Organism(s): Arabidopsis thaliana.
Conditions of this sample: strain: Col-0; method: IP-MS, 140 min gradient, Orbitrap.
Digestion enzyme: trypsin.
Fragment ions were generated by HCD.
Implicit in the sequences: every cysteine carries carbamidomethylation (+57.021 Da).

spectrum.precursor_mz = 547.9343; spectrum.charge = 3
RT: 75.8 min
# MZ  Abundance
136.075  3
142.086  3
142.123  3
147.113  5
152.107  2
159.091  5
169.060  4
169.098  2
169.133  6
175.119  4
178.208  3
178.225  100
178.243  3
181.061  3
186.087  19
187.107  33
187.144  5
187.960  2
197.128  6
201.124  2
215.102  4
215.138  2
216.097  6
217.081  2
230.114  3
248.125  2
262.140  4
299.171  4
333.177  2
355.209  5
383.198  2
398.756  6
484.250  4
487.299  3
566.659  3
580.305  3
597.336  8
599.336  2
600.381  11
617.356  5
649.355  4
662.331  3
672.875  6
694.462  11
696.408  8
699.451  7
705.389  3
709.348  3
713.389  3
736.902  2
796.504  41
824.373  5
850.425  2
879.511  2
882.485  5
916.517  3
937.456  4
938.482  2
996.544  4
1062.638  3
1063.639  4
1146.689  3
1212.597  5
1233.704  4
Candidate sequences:
* DVSQSENWVLEHAK (prob. 0.99)
Modifications: none; Elemental formula: C71H108N20O25; Explained intensity: 21%; Measured neutral mass: 1640.781 Da; Order not fixed by the main ion series: D1-V2, S3-Q4, S5-N7, H12-A13
Peak annotations: 147.113 = y1+, 159.091 = W immonium, 187.107 = a2+, 201.124 = y2-NH3+, 215.102 = b2+, 299.171 = y5++, 355.209 = y3+, 484.250 = y4+, 580.305 = y5-NH3+, 597.336 = y5+, 696.408 = y6+, 882.485 = y7+, 1212.597 = y10+